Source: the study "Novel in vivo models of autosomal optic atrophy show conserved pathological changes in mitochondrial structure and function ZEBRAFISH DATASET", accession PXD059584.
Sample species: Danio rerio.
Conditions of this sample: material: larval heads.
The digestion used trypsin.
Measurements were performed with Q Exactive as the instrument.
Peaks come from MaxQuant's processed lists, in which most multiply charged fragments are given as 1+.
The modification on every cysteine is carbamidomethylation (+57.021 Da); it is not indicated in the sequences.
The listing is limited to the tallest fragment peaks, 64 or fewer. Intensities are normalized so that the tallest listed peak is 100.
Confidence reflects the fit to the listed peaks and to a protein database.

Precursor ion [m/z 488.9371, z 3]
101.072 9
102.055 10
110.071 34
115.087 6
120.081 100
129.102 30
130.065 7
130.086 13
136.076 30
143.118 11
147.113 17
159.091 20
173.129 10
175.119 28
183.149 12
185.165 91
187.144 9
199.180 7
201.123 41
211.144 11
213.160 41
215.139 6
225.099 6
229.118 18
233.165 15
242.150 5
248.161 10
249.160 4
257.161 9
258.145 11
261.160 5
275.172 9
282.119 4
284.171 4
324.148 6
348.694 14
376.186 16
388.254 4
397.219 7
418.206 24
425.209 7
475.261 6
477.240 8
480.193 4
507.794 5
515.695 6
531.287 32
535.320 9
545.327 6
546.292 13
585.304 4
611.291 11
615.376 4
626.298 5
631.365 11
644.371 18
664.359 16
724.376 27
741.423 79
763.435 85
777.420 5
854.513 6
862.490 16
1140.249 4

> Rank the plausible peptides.
1) VTSHWIPLINER, 0.99

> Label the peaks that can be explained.
741.423: y6+
201.123: b2+
110.071: imm H
531.287: y4+
175.119: y1+
724.376: b6+
418.206: y3+
159.091: imm W
644.371: y5+
611.291: b5+
102.055: imm E
173.129: a2+
397.219: a4+
425.209: b4+
854.513: y7+

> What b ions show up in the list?
b2, b4, b5 and b6.

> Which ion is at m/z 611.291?
m/z 611.291 is due to b5+, that is, the first 5 residues (VTSHW), charge 1+.